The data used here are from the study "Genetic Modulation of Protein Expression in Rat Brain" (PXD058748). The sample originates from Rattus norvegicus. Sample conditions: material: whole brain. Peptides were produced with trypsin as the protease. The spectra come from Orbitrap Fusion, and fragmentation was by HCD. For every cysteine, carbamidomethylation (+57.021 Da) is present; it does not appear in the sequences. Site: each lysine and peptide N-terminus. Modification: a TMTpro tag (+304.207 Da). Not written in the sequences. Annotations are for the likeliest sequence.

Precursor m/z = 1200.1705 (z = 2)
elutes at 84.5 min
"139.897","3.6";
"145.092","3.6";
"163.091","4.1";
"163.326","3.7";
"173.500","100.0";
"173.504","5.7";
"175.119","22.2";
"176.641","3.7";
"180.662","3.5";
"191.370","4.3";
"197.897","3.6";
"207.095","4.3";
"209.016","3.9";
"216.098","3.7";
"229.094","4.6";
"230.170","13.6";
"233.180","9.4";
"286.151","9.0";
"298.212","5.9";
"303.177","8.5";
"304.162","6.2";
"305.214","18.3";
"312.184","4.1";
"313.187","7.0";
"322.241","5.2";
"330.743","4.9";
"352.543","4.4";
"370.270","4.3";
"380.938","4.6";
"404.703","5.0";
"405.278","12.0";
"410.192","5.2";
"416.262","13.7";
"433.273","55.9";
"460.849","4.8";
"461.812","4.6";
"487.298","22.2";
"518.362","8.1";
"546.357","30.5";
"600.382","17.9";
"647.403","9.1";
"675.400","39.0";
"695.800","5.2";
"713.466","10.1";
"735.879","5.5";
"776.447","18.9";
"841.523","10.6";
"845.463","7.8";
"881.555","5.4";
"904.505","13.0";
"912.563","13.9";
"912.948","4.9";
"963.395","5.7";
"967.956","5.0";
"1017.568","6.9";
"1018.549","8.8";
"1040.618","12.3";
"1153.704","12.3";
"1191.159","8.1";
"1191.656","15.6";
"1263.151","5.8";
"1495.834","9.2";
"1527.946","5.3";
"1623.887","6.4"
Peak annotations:
175.119: y1
303.177: y2
416.262: y3
487.298: y4
600.382: y5
713.466: y6
841.523: y7
912.563: y8
1040.618: y9
1153.704: y10
1495.834: y13
1623.887: y14
433.273: b1
546.357: b2
675.400: b3
776.447: b4
904.505: b5
1018.549: b6
286.151: y2-NH3
405.278: a1
518.362: a2
647.403: a3
1191.159: precursor-H2O++
1191.656: precursor-NH3++
229.094: internal NN
298.212: internal ILA
313.187: internal LQA
305.214: cleaved tag
Proposed sequence: QLETQNNNLQAQILALQR
Posterior probability: 0.99
Other candidates: -
PTMs: only the fixed ones
Molecular formula: C96[13C]7H176N30[15N]2O33
Precursor mass error: +0.5 ppm
Backbone bonds with an ion: 16 of 17
Order taken from the database: none